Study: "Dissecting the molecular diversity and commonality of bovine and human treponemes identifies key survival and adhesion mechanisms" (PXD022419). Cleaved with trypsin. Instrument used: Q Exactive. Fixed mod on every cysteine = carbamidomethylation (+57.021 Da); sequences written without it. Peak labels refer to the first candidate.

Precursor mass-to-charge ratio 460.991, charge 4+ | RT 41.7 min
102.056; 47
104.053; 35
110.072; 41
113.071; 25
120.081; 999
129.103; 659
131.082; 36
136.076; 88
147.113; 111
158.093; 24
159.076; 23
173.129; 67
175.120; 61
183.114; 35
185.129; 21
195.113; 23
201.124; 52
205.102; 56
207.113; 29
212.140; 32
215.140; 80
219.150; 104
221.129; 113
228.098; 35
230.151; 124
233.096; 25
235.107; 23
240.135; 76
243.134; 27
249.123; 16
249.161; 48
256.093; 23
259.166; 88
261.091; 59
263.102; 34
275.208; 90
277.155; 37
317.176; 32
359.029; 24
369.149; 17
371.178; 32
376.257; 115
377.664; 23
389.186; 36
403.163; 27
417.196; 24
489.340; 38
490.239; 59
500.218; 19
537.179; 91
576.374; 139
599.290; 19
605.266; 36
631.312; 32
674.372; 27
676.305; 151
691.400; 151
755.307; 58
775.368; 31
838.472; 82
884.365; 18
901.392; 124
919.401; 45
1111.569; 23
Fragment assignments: 147.113 y1, 275.208 y2, 376.257 y3, 489.340 y4, 576.374 y5, 691.400 y6, 838.472 y7, 1111.569 y10, 243.134 b2, 631.312 b5, 129.103 y1-H2O, 674.372 y6-NH3, 215.140 a2, 131.082 GT-CO internal, 159.076 GT internal, 173.129 SL-CO internal, 183.114 SL-H2O internal, 201.124 SL internal, 212.140 TK-H2O internal, 221.129 TF-CO internal, 230.151 TK internal, 233.096 ME-CO internal, 235.107 FD-CO internal, 249.123 TF internal, 261.091 ME internal, 263.102 FD internal, 371.178 EKM-H2O internal, 389.186 EKM internal, 417.196 DSLT internal, 102.056 imm E, 104.053 imm M, 120.081 imm F
Ranked matches:
- IEKMEVDGTFDSLTKK: 0.99
Modified residues: none; Molecular formula: C80H133N19O28S; Theoretical neutral mass: 1839.9288 Da; Share of listed intensity explained: 69%; Backbone bonds with an ion: 10 of 15; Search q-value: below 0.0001; Neutral mass: 1839.935 Da; Order taken from the database: I1-E2, K3-E5, D7-T9